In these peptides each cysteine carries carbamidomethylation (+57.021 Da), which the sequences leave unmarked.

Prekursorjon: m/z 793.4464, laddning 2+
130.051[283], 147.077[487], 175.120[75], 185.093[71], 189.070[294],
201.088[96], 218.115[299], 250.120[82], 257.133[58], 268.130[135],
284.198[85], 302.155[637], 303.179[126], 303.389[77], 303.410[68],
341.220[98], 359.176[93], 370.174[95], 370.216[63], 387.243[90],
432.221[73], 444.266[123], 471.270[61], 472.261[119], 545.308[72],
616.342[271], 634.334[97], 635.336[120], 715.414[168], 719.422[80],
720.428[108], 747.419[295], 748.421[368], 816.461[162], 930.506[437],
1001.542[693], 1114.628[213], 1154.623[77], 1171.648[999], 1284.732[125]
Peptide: MGLIGLANTVAIEGAR (confidence 99%)
Modifications: none | Elemental formula: C68H120N20O21S | Calculated monoisotopic mass: 1584.8658 Da | Precursor mass error: +7.9 ppm | Share of listed intensity explained: 61% | Cleavages seen: 13 of 15 | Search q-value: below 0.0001 | Species: Drosophila melanogaster | Observed mass: 1584.878 Da | Residues the ladder does not order: M1-G2, G14-A15
Labelled peaks:
- y1+, 175.120
- b2+, 189.070
- GLI internal, 284.198
- b3+, 302.155
- y3+, 303.179
- GLIG internal, 341.220
- y4+, 432.221
- a5+, 444.266
- b5+, 472.261
- y5+, 545.308
- y6+, 616.342
- y7+, 715.414
- y8+, 816.461
- y9+, 930.506
- y10+, 1001.542
- y11+, 1114.628
- y12-NH3+, 1154.623
- y12+, 1171.648
- y13+, 1284.732

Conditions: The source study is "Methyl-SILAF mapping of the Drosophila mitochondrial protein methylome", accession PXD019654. The sample analysed here came from Drosophila melanogaster. The peptides come from proteins digested with trypsin. Fragmentation | HCD.